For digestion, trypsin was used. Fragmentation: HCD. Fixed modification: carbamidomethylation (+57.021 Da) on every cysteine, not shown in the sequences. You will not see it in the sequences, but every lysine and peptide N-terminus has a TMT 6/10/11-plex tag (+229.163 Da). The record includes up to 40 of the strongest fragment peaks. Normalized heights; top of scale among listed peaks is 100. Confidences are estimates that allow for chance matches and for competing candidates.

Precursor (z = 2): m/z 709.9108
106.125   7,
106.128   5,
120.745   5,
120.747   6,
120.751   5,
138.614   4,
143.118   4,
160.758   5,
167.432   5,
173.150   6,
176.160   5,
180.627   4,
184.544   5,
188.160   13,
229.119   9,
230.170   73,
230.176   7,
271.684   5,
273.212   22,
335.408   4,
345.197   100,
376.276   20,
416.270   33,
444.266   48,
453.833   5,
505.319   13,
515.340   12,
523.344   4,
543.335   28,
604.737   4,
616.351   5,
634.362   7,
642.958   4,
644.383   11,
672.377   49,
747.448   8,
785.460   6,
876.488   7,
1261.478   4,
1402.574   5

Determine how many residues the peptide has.
Length: 8 residues.

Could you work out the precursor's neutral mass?
Evaluating 2 × (m/z − 1.00728) gives 1417.807 Da.

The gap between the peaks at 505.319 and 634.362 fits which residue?
For a gap of 129.043, the match is glutamate (E), with residue mass 129.043.

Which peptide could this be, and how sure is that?
DVVEIEEK
Conf.: firm

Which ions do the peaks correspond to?
  229.119 VE internal
  230.170 tag ion
  345.197 b1
  376.276 y1
  416.270 a2
  444.266 b2
  505.319 y2
  515.340 a3
  543.335 b3
  616.351 y3-H2O
  634.362 y3
  644.383 a4
  672.377 b4
  747.448 y4
  785.460 b5
  876.488 y5